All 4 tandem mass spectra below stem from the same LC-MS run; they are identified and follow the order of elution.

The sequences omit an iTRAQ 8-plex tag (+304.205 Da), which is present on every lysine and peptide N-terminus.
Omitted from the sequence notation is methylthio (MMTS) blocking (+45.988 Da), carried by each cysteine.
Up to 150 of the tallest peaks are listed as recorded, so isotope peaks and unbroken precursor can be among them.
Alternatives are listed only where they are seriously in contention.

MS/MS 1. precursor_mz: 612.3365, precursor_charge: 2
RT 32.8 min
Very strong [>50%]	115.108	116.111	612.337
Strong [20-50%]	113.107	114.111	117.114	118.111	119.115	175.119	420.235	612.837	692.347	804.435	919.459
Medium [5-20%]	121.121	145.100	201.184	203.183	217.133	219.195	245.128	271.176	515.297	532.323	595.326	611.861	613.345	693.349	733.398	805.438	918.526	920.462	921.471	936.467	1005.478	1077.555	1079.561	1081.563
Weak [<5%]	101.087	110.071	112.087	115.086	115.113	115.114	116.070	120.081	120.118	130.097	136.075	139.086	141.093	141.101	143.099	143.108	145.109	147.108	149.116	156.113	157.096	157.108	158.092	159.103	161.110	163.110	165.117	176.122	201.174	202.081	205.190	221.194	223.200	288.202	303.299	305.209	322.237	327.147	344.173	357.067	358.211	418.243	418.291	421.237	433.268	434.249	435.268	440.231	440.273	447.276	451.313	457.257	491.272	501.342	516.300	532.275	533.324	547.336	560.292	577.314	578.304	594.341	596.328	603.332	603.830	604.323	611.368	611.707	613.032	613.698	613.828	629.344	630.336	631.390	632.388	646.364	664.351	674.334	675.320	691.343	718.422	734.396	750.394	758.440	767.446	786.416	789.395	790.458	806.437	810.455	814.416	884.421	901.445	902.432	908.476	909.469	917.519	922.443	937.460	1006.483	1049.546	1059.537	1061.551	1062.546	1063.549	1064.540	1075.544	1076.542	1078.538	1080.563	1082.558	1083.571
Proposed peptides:
#1 DASNPFIR, 99%
Identified fragments: 612.337: precursor²⁺, 116.111: reporter, 115.108: reporter, 612.837: precursor²⁺ iso1, 114.111: reporter, 119.115: reporter, 919.459: b6-NH3, 804.435: y7, 175.119: y1, 117.114: reporter, 113.107: reporter, 118.111: reporter, 692.347: b4, 420.235: b1, 121.121: reporter, 920.462: b6-NH3 iso1, 805.438: y7 iso1, 532.323: y4, 515.297: y4-NH3, 921.471: b6-NH3 iso2, 936.467: b6, 733.398: y6, 245.128: internal-PF, 271.176: y2-NH3, 217.133: internal-PF-CO, 693.349: b4 iso1, 158.092: y1-NH3, 491.272: b2, 578.304: b3, 629.344: y5-NH3, 305.209: whole tag, 603.332: precursor-H2O²⁺, 112.087: imm. R-NH3, 908.476: a6, 674.334: b4-H2O, 533.324: y4 iso1, 789.395: b5, 646.364: y5, 421.237: b1 iso1, 560.292: b3-H2O, 603.830: precursor-H2O²⁺ iso1, 1049.546: b7, 288.202: y2, 516.300: y4-NH3 iso1, 115.114: reporter, 734.396: y6 iso1, 664.351: a4, 806.437: y7 iso2, 418.243: y3-NH3, 115.113: reporter, 435.268: y3, 786.416: y7-H2O, 358.211: internal-PFI, 157.108: y1-H2O, 176.122: y1 iso1, 675.320: b4-NH3, 120.118: reporter, 202.081: internal-SN

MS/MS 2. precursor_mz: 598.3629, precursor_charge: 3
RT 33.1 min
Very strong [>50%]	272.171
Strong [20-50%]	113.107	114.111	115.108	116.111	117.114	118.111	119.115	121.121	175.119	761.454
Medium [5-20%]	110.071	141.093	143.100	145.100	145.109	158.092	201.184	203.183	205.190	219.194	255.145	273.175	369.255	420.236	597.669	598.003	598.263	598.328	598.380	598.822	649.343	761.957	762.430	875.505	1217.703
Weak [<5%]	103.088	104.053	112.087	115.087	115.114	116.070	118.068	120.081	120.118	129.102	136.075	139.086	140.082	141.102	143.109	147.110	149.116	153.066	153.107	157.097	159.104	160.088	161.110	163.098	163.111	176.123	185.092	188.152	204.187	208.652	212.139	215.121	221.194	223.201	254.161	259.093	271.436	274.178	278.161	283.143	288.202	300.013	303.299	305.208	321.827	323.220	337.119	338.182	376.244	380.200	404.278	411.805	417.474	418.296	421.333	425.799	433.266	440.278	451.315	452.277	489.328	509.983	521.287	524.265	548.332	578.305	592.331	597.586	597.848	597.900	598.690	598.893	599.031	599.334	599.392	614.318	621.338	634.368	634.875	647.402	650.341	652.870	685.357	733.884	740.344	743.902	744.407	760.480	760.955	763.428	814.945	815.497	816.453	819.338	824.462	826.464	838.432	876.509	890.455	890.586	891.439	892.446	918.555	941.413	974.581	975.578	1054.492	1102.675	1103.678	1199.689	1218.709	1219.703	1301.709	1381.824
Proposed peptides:
#1 DTGALLVKDPR, 99%
Identified fragments: 272.171: y2, 114.111: reporter, 116.111: reporter, 121.121: reporter, 115.108: reporter, 118.111: reporter, 761.454: b9²⁺, 175.119: y1, 119.115: reporter, 113.107: reporter, 117.114: reporter, 761.957: b9²⁺ iso1, 273.175: y2 iso1, 649.343: b4, 420.236: b1, 762.430: b5, 255.145: y2-NH3, 158.092: y1-NH3, 875.505: b6, 578.305: b3, 254.161: y2-H2O, 974.581: b7, 650.341: b4 iso1, 763.428: b5 iso1, 112.087: imm. R-NH3, 176.123: y1 iso1, 274.178: y2 iso2, 115.114: reporter, 647.402: internal-VKD, 548.332: internal-KD, 918.555: y5, 975.578: b7 iso1, 760.480: internal-LVKD, 120.118: reporter, 521.287: b2, 876.509: b6 iso1

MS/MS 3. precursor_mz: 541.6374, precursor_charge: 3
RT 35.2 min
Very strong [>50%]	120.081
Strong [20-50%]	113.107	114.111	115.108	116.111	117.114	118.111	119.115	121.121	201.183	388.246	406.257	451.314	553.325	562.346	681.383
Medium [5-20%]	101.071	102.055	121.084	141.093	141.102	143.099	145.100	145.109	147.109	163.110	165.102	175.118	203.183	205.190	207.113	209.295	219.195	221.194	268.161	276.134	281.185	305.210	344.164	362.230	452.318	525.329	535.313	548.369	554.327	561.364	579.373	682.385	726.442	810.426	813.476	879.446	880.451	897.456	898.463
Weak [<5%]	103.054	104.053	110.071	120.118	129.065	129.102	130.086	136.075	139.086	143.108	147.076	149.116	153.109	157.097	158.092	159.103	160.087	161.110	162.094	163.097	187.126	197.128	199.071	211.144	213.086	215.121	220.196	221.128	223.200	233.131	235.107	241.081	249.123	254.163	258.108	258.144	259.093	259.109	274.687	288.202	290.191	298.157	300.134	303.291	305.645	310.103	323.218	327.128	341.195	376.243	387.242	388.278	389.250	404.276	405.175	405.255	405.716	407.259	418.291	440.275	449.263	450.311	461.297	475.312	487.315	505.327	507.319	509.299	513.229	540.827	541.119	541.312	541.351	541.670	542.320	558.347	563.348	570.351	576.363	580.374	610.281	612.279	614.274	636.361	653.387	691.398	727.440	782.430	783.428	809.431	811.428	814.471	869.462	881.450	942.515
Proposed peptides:
#1 TFQESFQK, 99%
Identified fragments: 115.108: reporter, 451.314: y1, 116.111: reporter, 114.111: reporter, 113.107: reporter, 681.383: b3, 117.114: reporter, 562.346: y2-NH3, 118.111: reporter, 119.115: reporter, 406.257: b1, 121.121: reporter, 553.325: b2, 879.446: b5-H2O, 101.071: imm. Q, 810.426: b4, 579.373: y2, 897.456: b5, 305.210: whole tag, 726.442: y3, 535.313: b2-H2O, 102.055: imm. E, 880.451: b5-H2O iso1, 898.463: b5 iso1, 682.385: b3 iso1, 452.318: y1 iso1, 525.329: a2, 561.364: y2-H2O, 554.327: b2 iso1, 813.476: y4, 811.428: b4 iso1, 942.515: y5, 563.348: y2-NH3 iso1, 869.462: a5, 782.430: a4, 407.259: b1 iso1, 580.374: y2 iso1, 727.440: y3 iso1, 653.387: a3, 881.450: b5-H2O iso2, 290.191: y2²⁺, 120.118: reporter, 783.428: a4 iso1, 405.175: internal-FQE

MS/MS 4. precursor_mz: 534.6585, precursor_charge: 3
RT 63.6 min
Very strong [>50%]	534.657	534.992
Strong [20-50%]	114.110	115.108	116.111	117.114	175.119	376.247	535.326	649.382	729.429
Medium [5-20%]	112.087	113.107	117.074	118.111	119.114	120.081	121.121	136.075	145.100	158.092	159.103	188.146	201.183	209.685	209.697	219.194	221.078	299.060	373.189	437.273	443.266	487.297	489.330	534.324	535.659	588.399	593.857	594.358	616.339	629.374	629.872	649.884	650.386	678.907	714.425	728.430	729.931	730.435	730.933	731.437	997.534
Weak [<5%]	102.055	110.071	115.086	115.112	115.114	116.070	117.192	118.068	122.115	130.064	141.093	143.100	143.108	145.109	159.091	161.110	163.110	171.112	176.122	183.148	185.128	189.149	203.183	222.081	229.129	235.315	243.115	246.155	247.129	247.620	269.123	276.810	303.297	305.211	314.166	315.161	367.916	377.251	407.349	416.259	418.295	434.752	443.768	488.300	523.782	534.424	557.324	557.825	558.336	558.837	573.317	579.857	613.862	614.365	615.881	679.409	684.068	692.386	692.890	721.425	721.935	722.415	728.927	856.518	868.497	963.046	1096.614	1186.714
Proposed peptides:
#1 ALVERLEAAVAR, 99%
Identified fragments: 534.657: precursor³⁺, 534.992: precursor³⁺ iso1, 175.119: y1, 115.108: reporter, 114.110: reporter, 117.114: reporter, 116.111: reporter, 535.326: precursor³⁺ iso2, 729.429: y7, 376.247: b1, 118.111: reporter, 113.107: reporter, 629.374: b9²⁺, 119.114: reporter, 730.435: y7 iso1, 121.121: reporter, 489.330: b2, 487.297: y5, 731.437: y7 iso2, 112.087: imm. R-NH3, 588.399: b3, 616.339: y6, 158.092: y1-NH3, 443.266: y8²⁺, 593.857: b8²⁺, 594.358: b8²⁺ iso1, 997.534: y9-NH3, 437.273: b5²⁺, 629.872: b9²⁺ iso1, 714.425: b11²⁺, 678.907: b10²⁺, 535.659: precursor³⁺ iso3, 305.211: whole tag, 443.768: y8²⁺ iso1, 557.324: y10²⁺, 868.497: y8-NH3, 102.055: imm. E, 416.259: y4, 614.365: y11²⁺ iso1, 229.129: y2-NH3, 613.862: y11²⁺, 558.336: b7²⁺, 558.837: b7²⁺ iso1, 115.112: reporter, 488.300: y5 iso1, 679.409: b10²⁺ iso1, 557.825: y10²⁺ iso1, 171.112: internal-AV, 1096.614: y10-NH3, 1186.714: b8, 434.752: y8-NH3²⁺, 856.518: b5-NH3, 176.122: y1 iso1, 246.155: y2, 377.251: b1 iso1, 115.114: reporter

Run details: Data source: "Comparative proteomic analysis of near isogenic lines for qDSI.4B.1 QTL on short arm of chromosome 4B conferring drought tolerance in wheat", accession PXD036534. Sample species: Triticum aestivum. Sample conditions: strain: near-isogenic line pair qDSI.4B.1-8; material: flag leaf; time: 7 days after anthesis; fraction: 8. Digestion: trypsin. Note that the instrument was Q Exactive HF.